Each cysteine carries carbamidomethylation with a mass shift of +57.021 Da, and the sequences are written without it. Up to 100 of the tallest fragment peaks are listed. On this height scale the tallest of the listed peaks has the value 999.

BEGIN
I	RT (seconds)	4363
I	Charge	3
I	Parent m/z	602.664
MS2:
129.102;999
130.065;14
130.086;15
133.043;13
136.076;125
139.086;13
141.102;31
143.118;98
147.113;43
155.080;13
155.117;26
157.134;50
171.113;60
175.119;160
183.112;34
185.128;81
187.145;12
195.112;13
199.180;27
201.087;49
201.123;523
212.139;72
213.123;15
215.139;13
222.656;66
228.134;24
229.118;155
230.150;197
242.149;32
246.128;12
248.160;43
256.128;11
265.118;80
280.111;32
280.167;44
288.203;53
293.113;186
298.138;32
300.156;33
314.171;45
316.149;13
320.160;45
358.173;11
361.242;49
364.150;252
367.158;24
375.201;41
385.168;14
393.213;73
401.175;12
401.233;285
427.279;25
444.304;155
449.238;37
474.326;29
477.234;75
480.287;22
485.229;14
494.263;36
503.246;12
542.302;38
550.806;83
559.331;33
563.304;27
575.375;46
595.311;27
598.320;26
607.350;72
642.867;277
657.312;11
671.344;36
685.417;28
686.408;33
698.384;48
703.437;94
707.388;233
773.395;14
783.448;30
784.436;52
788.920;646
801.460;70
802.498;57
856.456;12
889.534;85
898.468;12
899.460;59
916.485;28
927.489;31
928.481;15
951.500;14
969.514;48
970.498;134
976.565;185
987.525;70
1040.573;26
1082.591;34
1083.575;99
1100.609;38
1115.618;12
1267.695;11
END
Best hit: TKYEAIIADLEDRLR
Assignment confidence: confident
Next best: none
Mods: none
Monoisotopic mass: 1804.9683 Da
Cleavages seen: 12 of 14
Measured neutral mass: 1804.970 Da
Residues the ladder does not order: T1-K2, L10-E11
Matched peaks: y1 +R 175.119 | y2 +L 288.203 | y3 +R 444.304 | y3++ 222.656 | y4 +D 559.331 | y4++ 280.167 | y6 +LE 801.460 | y6++ 401.233 | y7 +D 916.485 | y8 +A 987.525 | y8++ 494.263 | y9 +I 1100.609 | y9++ 550.806 | y10++ +I 607.350 | y11++ +A 642.867 | y12++ +E 707.388 | y13++ +Y 788.920 | b2 +TK 230.150 | b3 +Y 393.213 | y3-NH3 427.279 | y4-NH3 542.302 | y5-NH3 671.344 | y6-H2O 783.448 | y6-NH3 784.436 | y7-H2O 898.468 | y7-NH3 899.460 | y8-H2O 969.514 | y8-NH3 970.498 | y9-H2O 1082.591 | y9-NH3 1083.575 | y11-NH3 1267.695 | y12-H2O++ 698.384 | b2-H2O 212.139 | b2-NH3 213.123 | b3-H2O 375.201 | internal-AI-CO 157.134 | internal-AI 185.128 | internal-EA 201.087 | internal-YE-CO 265.118 | internal-YE 293.113 | internal-IAD 300.156 | internal-EAI 314.171 | internal-YEA 364.150 | internal-EDR 401.175 | internal-YEAI 477.234 | Y immonium 136.076
Another precursor seems to contribute: DLSSVQTLLTK, 2+, precursor 602.84. Ions: y1 147.113 | b2 229.118 | y2 248.160 | b3 316.149 | y3 361.242 | y4 474.326 | y5 575.375 | y6 703.437 | y7 802.498 | y8 889.534 | y9 976.565

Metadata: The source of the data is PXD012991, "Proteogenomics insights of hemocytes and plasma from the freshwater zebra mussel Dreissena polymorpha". Organism: Dreissena polymorpha. The protein sample was treated with trypsin for digestion. The measurements were made on Q Exactive.